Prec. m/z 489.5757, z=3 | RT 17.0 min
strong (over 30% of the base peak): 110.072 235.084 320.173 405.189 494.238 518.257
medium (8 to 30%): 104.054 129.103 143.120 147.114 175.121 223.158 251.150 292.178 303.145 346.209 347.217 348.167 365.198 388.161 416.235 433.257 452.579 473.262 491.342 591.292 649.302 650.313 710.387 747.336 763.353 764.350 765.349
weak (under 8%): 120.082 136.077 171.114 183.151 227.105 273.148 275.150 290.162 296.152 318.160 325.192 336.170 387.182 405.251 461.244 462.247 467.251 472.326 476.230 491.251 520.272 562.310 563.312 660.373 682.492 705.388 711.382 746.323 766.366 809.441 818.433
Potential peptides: {"HLGGEPLNMGDAGAK": "99%"}
Mass error: +4.7 ppm | Matched intensity: 37% | Protein: DUF3786 domain-containing protein (SAMN02745219_00942, A0A1M6DKE7) | Protein positions: 131-145 | Measured neutral mass: 1465.705 Da | Residues whose order the peaks leave open: H1-L2, A12-A14
Matched peaks: 147.114 y1, 346.209 y4, 461.244 y5, 518.257 y6, 649.302 y7, 763.353 y8, 251.150 b2, 365.198 b4, 494.238 b5, 591.292 b6, 296.152 b6^2, 818.433 b8, 129.103 y1-H2O, 746.323 y8-NH3, 290.162 b3-H2O, 476.230 b5-H2O, 223.158 a2, 325.192 internal PLN, 104.054 Imm-M, 110.072 Imm-H

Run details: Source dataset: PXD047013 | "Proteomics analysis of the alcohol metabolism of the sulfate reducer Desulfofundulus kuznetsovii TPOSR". Source organism: Desulfofundulus sp. TPOSR. The sample: strain: TPOSR (DSM 110707); genome: GCF_011393055.1; material: cells; treatment: lactate (20 mM) as electron donor; time: mid-exponential phase. Digestion of the proteins employed trypsin. Instrument: Orbitrap Exploris 480, HCD.